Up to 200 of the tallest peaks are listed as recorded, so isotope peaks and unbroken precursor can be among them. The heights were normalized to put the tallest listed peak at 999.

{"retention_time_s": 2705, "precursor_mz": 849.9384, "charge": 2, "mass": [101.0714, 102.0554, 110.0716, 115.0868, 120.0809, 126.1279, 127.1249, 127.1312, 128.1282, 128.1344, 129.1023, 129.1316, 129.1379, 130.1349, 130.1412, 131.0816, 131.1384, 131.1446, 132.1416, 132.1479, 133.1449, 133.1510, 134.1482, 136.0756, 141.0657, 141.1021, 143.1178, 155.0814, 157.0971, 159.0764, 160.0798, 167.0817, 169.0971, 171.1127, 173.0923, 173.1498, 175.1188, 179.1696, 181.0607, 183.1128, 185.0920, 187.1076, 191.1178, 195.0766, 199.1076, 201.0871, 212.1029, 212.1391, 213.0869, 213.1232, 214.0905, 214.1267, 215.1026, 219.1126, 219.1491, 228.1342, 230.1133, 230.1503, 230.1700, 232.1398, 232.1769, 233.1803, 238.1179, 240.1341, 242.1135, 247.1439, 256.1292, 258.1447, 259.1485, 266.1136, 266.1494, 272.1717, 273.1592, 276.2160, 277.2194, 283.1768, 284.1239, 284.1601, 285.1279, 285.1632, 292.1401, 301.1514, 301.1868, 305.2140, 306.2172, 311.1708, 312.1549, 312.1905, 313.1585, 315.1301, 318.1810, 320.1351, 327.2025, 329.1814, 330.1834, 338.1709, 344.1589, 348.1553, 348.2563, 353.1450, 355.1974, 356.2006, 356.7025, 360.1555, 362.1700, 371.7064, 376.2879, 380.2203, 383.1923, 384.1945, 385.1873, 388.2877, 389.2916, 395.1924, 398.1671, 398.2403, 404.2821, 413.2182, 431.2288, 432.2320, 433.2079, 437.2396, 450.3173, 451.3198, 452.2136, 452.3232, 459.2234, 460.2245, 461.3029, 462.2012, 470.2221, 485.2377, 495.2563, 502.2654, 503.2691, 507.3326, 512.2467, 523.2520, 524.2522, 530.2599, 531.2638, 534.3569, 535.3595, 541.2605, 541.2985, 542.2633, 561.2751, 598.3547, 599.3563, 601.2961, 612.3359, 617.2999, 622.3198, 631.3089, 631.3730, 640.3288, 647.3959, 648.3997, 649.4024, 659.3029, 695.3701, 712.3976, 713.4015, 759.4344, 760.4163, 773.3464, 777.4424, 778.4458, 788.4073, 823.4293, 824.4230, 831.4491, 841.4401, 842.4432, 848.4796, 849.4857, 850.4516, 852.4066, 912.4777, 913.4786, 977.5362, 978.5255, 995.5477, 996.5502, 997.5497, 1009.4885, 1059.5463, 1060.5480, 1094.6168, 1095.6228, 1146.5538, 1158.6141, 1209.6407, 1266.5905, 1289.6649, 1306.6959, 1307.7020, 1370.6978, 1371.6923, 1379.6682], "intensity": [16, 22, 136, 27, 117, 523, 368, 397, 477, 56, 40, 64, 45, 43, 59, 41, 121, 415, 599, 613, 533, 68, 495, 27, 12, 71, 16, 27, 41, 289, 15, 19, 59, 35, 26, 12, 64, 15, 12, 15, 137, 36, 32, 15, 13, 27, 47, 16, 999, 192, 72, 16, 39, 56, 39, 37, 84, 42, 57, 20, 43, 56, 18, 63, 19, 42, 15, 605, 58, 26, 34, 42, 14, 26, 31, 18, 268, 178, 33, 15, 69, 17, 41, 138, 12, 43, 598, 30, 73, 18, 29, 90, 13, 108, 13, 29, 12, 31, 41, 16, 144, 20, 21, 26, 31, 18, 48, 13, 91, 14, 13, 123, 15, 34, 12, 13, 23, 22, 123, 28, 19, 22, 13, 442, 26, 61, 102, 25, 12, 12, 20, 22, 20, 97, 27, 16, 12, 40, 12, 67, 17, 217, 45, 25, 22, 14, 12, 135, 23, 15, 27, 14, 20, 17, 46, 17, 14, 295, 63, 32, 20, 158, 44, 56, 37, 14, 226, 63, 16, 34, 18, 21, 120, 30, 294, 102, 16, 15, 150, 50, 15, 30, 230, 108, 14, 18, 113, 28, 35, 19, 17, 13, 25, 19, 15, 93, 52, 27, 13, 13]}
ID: TGVAPDVFAENM(ox)K(tmtpro) - 0.99
Calculated monoisotopic mass: 1697.8619 Da; Intensity explained: 70%; Bonds covered: 10 of 12; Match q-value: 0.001; Measured neutral mass: 1697.862 Da
Matched peaks: y1 = 451.3198, y2 = 598.3547, y3 = 712.3976, y4 = 841.4401, y5 = 912.4777, y6 = 1059.5463, y7 = 1158.6141, y9 = 1370.6978, b2 = 159.0764, b3 = 258.1447, b4 = 329.1814, b6 = 541.2605, b7 = 640.3288, y2-CH4SO = 534.3569, y3-CH4SO = 648.3997, y3-NH3 = 695.3701, y4-CH4SO = 777.4424, y4-H2O = 823.4293, y5-CH4SO = 848.4796, y6-CH4SO = 995.5477, y7-CH4SO = 1094.6168, y8-CH4SO = 1209.6407, y9-CH4SO = 1306.6959, b2-H2O = 141.0657, b3-H2O = 240.1341, b4-H2O = 311.1708, b6-H2O = 523.2520, b7-H2O = 622.3198, a3 = 230.1503, a4 = 301.1868, a7 = 612.3359, int(GVA) = 228.1342, int(APD) = 284.1239, int(PDV) = 312.1549, int(AEN) = 315.1301, int(VFA) = 318.1810, int(FAE) = 348.1553, int(DVF) = 362.1700, int(VAPD) = 383.1923, int(DVFA) = 433.2079, int(PDVF) = 459.2234, int(FAEN) = 462.2012, int(PDVFA) = 530.2599, int(PDVFAE) = 659.3029, immonium E = 102.0554, immonium F = 120.0809, intact tag = 305.2140, reporter = 126.1279, reporter = 127.1249, reporter = 127.1312, reporter = 128.1282, reporter = 128.1344, reporter = 129.1316, reporter = 129.1379, reporter = 130.1349, reporter = 130.1412, reporter = 131.1384, reporter = 131.1446, reporter = 132.1416, reporter = 132.1479, reporter = 133.1449, reporter = 133.1510, reporter = 134.1482, b2 M+1 = 160.0798, b3 M+1 = 259.1485, int(APD) M+1 = 285.1279, intact tag M+1 = 306.2172, int(PDV) M+1 = 313.1585, b4 M+1 = 330.1834, int(VAPD) M+1 = 384.1945, y1 M+1 = 452.3232, int(PDVF) M+1 = 460.2245, b6-H2O M+1 = 524.2522, int(PDVFA) M+1 = 531.2638, y2-CH4SO M+1 = 535.3595, b6 M+1 = 542.2633, y2 M+1 = 599.3563, y3-CH4SO M+1 = 649.4024, y3 M+1 = 713.4015, y4-CH4SO M+1 = 778.4458, y4 M+1 = 842.4432, y5-CH4SO M+1 = 849.4857, y5 M+1 = 913.4786, y6-CH4SO M+1 = 996.5502, y6-CH4SO M+2 = 997.5497, y6 M+1 = 1060.5480, y7-CH4SO M+1 = 1095.6228, y9-CH4SO M+1 = 1307.7020, y9 M+1 = 1371.6923

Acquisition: Species of origin: Homo sapiens. The sample: strain: HEK293; material: cells; fraction: 2. Proteins were cut into peptides with trypsin. Mass spectrometer Q Exactive, fragmentation HCD.